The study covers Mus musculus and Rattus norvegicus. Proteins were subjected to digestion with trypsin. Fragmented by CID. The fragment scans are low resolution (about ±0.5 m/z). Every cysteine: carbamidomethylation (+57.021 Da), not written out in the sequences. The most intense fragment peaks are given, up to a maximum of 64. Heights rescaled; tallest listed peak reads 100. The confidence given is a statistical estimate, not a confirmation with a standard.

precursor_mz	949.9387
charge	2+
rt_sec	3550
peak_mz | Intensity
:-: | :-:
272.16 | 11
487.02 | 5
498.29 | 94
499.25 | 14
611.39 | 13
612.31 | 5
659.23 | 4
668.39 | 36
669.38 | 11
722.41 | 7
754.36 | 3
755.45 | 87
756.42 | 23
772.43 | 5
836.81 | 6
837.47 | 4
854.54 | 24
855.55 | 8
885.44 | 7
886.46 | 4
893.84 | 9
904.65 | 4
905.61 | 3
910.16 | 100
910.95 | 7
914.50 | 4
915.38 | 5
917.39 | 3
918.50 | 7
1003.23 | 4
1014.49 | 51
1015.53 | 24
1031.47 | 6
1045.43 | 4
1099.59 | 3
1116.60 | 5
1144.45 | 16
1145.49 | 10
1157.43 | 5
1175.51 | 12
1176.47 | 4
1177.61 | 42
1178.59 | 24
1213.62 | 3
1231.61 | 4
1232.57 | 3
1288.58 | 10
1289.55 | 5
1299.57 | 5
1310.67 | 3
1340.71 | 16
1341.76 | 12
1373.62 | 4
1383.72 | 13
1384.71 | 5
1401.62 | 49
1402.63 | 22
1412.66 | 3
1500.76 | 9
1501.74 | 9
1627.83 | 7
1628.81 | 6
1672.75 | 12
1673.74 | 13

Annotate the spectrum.
y2 at 272.16; y4 at 498.29; y5 at 611.39; y6 at 668.39; y7 at 755.45; y8 at 854.54; y9 at 1014.49; y10 at 1177.61; y11 at 1340.71; y12 at 1500.76; y14 at 1672.75; y14(2+) at 836.81; y15(2+) at 893.84; b6 at 722.41; b7 at 885.44; b8 at 1045.43; b9 at 1144.45; b10 at 1231.61; b11 at 1288.58; b12 at 1401.62; b14 at 1627.83; y8-17 at 837.47; b10-18 at 1213.62; b12-18 at 1383.72; a9 at 1116.60; a12 at 1373.62; y4 iso1 at 499.25; y5 iso1 at 612.31; y6 iso1 at 669.38; y7 iso1 at 756.42; y8 iso1 at 855.55; b7 iso1 at 886.46; y9 iso1 at 1015.53; b9 iso1 at 1145.49; y10 iso1 at 1178.59; b10 iso1 at 1232.57; b11 iso1 at 1289.55; y11 iso1 at 1341.76; b12-18 iso1 at 1384.71; b12 iso1 at 1402.63; y12 iso1 at 1501.74; b14 iso1 at 1628.81; y14 iso1 at 1673.74

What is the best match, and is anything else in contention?
ILGDCYYCVSGLPEPR - 99%